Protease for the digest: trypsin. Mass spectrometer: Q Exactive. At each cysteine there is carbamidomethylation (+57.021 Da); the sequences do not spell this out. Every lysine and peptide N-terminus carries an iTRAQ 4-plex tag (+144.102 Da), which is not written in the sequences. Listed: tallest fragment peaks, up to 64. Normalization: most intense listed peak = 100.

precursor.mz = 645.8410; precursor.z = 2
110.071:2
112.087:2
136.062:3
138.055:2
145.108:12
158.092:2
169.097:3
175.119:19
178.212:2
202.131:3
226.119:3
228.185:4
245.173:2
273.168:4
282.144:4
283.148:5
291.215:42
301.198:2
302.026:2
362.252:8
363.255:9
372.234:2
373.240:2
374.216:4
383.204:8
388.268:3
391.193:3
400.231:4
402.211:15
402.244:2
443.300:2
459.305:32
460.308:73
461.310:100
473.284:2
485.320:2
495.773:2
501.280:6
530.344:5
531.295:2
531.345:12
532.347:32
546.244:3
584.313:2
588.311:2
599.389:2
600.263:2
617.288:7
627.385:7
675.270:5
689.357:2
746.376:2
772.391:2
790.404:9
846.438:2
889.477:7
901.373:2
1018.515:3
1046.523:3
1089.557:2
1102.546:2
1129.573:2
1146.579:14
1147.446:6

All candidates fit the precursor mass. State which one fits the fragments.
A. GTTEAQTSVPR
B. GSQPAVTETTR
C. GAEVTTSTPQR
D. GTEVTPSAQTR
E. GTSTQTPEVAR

The answer is C, GAEVTTSTPQR.

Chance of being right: 99%
Peak annotations:
175.119  y1
400.231  y3
588.311  y5
689.357  y6
889.477  y8
1018.515  y9
1089.557  y10
202.131  b1
273.168  b2
402.211  b3
501.280  b4
790.404  b7
158.092  y1-NH3
383.204  y3-NH3
584.313  b5-H2O
772.391  b7-H2O
245.173  a2
374.216  a3
473.284  a4
112.087  imm R-NH3
145.108  intact tag